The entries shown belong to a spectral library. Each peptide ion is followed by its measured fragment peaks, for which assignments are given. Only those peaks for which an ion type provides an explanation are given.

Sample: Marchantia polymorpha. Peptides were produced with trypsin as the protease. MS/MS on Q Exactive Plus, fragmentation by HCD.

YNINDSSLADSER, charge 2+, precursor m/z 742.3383
136.075/665 (imm(Y))
175.119/105 (y1)
200.139/114 (NI-CO internal)
228.134/118 (NI internal)
250.118/90 (a2)
261.087/130 (b2-NH3)
278.113/999 (b2)
304.160/29 (y2)
343.160/50 (IND internal)
374.168/33 (b3-NH3)
391.194/233 (b3)
577.256/156 (y5)
690.345/131 (y6)
733.816/61 (precursor-NH3 2+)
777.376/213 (y7)
864.402/373 (y8)
979.430/298 (y9)
1076.445/65 (b10-NH3)
1093.469/725 (b10)
1189.519/55 (y11-NH3)
1206.556/317 (y11)
ID confidence: firm

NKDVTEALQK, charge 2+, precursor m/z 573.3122
101.071/105 (imm(Q))
129.102/953 (y1-H2O)
130.086/129 (y1-NH3)
147.113/295 (y1)
201.123/58 (VT internal)
225.136/82 (b2-H2O)
226.118/471 (b2-NH3)
242.150/61 (LQ internal)
243.145/274 (b2)
257.160/124 (y2-H2O)
258.144/188 (y2-NH3)
275.171/245 (y2)
302.134/74 (TEA internal)
340.161/66 (b3-H2O)
341.144/100 (b3-NH3)
358.172/280 (b3)
379.688/35 (b7 2+)
388.254/152 (y3)
445.192/35 (DVTE internal)
457.241/97 (b4)
459.292/196 (y4)
507.776/55 (y9-NH3 2+)
516.294/190 (y9 2+)
564.797/317 (precursor-NH3 2+)
588.337/89 (y5)
687.329/37 (b6)
689.381/421 (y6)
758.369/94 (b7)
788.449/440 (y7)
854.420/38 (b8-NH3)
871.447/98 (b8)
903.476/999 (y8)
ID confidence: firm

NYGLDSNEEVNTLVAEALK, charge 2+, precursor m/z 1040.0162
129.102/69 (y1-H2O)
130.086/68 (y1-NH3)
136.075/188 (imm(Y))
147.112/186 (y1)
171.112/74 (GL internal)
213.158/58 (LV internal)
250.117/759 (a2)
260.195/154 (y2)
261.085/73 (b2-NH3)
278.112/989 (b2)
286.138/58 (GLD internal)
318.107/69 (b3-NH3)
331.232/300 (y3)
335.133/999 (b3)
420.220/84 (a4)
448.217/140 (b4)
449.201/112 (YGLD internal)
460.275/248 (y4)
531.311/787 (y5)
546.216/95 (b5-NH3)
563.244/159 (b5)
630.379/445 (y6)
632.267/67 (b6-H2O)
743.460/168 (y7)
844.506/168 (y8)
876.328/77 (b8-NH3)
893.359/65 (b8)
958.551/622 (y9)
1031.501/87 (precursor-NH3 2+)
1057.620/387 (y10)
1186.663/474 (y11)
1315.705/328 (y12)
1429.746/272 (y13)
1516.775/369 (y14)
1631.807/441 (y15)
1801.907/128 (y17)
ID confidence: firm

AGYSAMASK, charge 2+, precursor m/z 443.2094
101.071/63 (a2)
129.066/98 (b2)
129.102/192 (y1-H2O)
130.086/56 (y1-NH3)
131.081/73 (SA-CO internal)
136.076/999 (imm(Y))
147.113/105 (y1)
159.076/84 (SA internal)
223.107/113 (YS-CO internal)
233.092/27 (YS-H2O internal)
234.145/86 (y2)
251.102/63 (YS internal)
290.116/38 (SAM internal)
305.184/72 (y3)
361.153/36 (b4-H2O)
434.204/38 (precursor-H2O 2+)
436.222/65 (y4)
507.259/117 (y5)
594.291/299 (y6)
757.354/78 (y7)
814.375/109 (y8)
ID confidence: firm

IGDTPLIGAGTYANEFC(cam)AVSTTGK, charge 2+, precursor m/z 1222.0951
129.102/113 (y1-H2O)
147.112/81 (y1)
183.148/122 (PL-CO internal)
204.134/82 (y2)
211.143/270 (PL internal)
305.181/117 (y3)
324.226/193 (PLI internal)
381.249/87 (PLIG internal)
387.185/179 (b4)
406.229/142 (y4)
452.284/67 (PLIGA internal)
466.226/125 (b5-H2O)
484.236/134 (b5)
493.261/478 (y5)
569.327/136 (a6)
579.314/258 (b6-H2O)
592.333/169 (y6)
597.323/374 (b6)
663.361/138 (y7)
692.391/203 (b7-H2O)
710.408/280 (b7)
767.420/81 (b8)
823.391/160 (y8)
838.459/166 (b9)
923.929/68 (y18 2+)
970.465/160 (y9)
1029.000/302 (y20 2+)
1099.505/96 (y10)
1213.068/119 (precursor-H2O 2+)
1213.544/211 (y11)
1284.572/222 (y12)
1447.641/97 (y13)
1548.674/107 (y14)
1605.722/323 (y15)
1676.733/130 (y16)
1733.774/999 (y17)
ID confidence: firm